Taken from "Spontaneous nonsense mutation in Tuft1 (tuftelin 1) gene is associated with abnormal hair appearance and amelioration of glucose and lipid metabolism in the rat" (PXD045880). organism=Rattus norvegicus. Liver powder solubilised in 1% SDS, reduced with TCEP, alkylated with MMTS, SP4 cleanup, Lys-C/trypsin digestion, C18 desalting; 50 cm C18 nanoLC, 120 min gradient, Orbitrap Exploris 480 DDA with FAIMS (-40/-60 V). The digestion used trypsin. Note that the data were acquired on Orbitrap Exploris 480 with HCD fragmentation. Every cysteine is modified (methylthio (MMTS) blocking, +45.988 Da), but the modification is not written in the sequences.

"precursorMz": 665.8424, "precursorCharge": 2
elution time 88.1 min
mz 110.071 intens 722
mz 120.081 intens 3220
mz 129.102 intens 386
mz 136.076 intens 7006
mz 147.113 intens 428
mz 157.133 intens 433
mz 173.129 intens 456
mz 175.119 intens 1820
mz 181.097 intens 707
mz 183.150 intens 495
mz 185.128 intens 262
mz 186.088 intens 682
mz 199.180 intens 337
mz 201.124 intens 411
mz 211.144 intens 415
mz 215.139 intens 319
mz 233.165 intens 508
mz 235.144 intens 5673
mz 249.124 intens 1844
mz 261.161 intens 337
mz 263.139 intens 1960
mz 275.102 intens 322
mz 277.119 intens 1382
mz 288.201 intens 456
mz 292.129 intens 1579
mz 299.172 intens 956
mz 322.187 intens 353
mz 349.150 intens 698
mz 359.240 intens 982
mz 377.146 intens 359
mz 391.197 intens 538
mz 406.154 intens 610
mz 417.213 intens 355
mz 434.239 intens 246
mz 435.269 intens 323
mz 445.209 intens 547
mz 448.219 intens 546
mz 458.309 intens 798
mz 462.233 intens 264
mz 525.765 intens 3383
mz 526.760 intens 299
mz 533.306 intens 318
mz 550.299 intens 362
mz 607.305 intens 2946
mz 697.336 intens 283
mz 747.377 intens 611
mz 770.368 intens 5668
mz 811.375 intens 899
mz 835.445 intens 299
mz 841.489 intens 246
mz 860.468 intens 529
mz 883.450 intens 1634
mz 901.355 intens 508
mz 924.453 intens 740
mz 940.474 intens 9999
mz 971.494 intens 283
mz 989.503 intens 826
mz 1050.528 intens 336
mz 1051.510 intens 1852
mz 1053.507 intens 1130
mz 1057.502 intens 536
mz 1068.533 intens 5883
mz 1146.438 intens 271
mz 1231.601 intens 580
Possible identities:
  VYQGLYCVAIR [fairly confident]
Modified residues: only the fixed ones
Formula: C60H95N15O15S2
Monoisotopic mass: 1329.6573 Da
Backbone bonds with an ion: 10 of 10
Protein: 26S proteasome non-ATPase regulatory subunit 6 (Psmd6, Q6PCT9)
Protein positions: 182-192
Taxon: Rattus norvegicus
Measured neutral mass: 1329.670 Da
Residues the ladder does not order: none
Assigned peaks:
m/z 136.076: imm. Y
m/z 157.133: internal-AI-28
m/z 175.119: y_1
m/z 185.128: internal-AI
m/z 186.088: internal-QG
m/z 235.144: a_2
m/z 263.139: b_2
m/z 288.201: y_2
m/z 292.129: internal-YQ
m/z 299.172: internal-QGL
m/z 349.150: internal-YQG
m/z 359.240: y_3
m/z 391.197: b_3
m/z 448.219: b_4
m/z 458.309: y_4
m/z 462.233: internal-YQGL
m/z 607.305: y_5
m/z 770.368: y_6
m/z 883.450: y_7
m/z 940.474: y_8
m/z 1051.510: y_9-17
m/z 1068.533: y_9
m/z 1231.601: y_10
Probable second peptide in the scan: FEELNM(ox)DLFR (2+, m/z 665.31): b_2 277.119, y_2 322.187, y_3 435.269, y_4 550.299, y_5 697.336, y_6 811.375, y_8 1053.507